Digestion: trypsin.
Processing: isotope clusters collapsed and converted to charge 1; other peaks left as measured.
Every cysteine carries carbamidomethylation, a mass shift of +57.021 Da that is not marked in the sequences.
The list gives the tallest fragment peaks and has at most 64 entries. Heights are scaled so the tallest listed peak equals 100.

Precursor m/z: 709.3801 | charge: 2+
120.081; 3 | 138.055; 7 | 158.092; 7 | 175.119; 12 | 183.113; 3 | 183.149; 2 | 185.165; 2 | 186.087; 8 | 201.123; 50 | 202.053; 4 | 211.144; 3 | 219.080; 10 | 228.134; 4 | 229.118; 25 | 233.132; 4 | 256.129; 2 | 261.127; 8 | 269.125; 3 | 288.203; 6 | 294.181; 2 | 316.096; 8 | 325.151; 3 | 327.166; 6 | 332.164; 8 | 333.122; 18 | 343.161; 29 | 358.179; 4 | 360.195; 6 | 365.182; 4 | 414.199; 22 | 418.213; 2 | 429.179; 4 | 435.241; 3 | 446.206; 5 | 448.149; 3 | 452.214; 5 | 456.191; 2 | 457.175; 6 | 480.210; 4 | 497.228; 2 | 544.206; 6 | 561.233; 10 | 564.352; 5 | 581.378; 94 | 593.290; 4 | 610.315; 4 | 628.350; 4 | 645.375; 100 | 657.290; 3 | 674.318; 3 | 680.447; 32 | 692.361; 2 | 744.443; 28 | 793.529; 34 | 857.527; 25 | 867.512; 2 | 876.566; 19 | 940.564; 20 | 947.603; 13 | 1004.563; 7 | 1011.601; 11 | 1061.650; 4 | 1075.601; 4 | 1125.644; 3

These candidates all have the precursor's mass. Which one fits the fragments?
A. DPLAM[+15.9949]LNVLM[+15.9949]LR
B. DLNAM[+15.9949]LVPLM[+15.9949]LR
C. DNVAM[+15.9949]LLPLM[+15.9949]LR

The answer is B. For the b and y ions, the match counts are 3 for A, 13 for B and 4 for C.

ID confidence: high
Assigned peaks:
m/z 175.12: y1 +R
m/z 288.20: y2 +L
m/z 435.24: y3 +M[+15.9949]
m/z 645.38: y5 +PL
m/z 744.44: y6 +V
m/z 857.53: y7 +L
m/z 1004.56: y8 +M[+15.9949]
m/z 1075.60: y9 +A
m/z 229.12: b2 +DL
m/z 343.16: b3 +N
m/z 414.20: b4 +A
m/z 561.23: b5 +M[+15.9949]
m/z 674.32: b6 +L
m/z 158.09: y1-NH3
m/z 418.21: y3-NH3
m/z 581.38: y5-CH4SO
m/z 628.35: y5-NH3
m/z 680.45: y6-CH4SO
m/z 793.53: y7-CH4SO
m/z 940.56: y8-CH4SO
m/z 1011.60: y9-CH4SO
m/z 1125.64: y10-CH4SO
m/z 325.15: b3-H2O
m/z 544.21: b5-NH3
m/z 610.32: b6-CH4SO
m/z 657.29: b6-NH3
m/z 201.12: a2
m/z 183.15: int. PL-CO
m/z 186.09: int. NA
m/z 211.14: int. PL
m/z 219.08: int. AM[+15.9949]
m/z 228.13: int. LN
m/z 233.13: int. M[+15.9949]L-CO
m/z 261.13: int. M[+15.9949]L
m/z 332.16: int. AM[+15.9949]L
m/z 333.12: int. NAM[+15.9949]
m/z 358.18: int. PLM[+15.9949]
m/z 360.20: int. M[+15.9949]LV
m/z 446.21: int. LNAM[+15.9949]